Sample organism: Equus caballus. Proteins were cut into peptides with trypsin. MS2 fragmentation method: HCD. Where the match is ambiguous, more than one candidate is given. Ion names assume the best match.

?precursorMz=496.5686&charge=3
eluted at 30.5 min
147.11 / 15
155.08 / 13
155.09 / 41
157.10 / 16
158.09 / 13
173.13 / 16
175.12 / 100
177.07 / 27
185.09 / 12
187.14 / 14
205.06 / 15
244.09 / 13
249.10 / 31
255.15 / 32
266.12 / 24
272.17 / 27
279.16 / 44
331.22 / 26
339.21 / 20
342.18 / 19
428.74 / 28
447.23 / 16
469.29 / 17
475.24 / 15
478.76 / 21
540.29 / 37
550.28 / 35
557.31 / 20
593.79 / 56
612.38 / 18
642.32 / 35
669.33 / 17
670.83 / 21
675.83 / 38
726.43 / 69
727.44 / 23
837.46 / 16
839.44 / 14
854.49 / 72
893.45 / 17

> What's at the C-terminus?
Arginine, symbol R.

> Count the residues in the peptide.
The peptide has 14 residues.

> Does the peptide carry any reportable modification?
Yes (oxidation on M1).

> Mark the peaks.
175.12 y1, 331.22 y2, 557.31 y4, 279.16 y4(2+), 428.74 y7(2+), 550.28 y10(2+), 593.79 y11(2+), 642.32 y12(2+), 670.83 y13(2+), 205.06 b2, 158.09 y1-17, 540.29 y4-17, 669.33 y5-17, 839.44 y7-17, 177.07 a2, 475.24 parent-64(3+), 155.08 int GP, 157.10 int PS-28, 185.09 int PS, 244.09 int GGE

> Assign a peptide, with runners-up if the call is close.
  M(+15.99)GPSGGEGLEPERR (prob. 99%)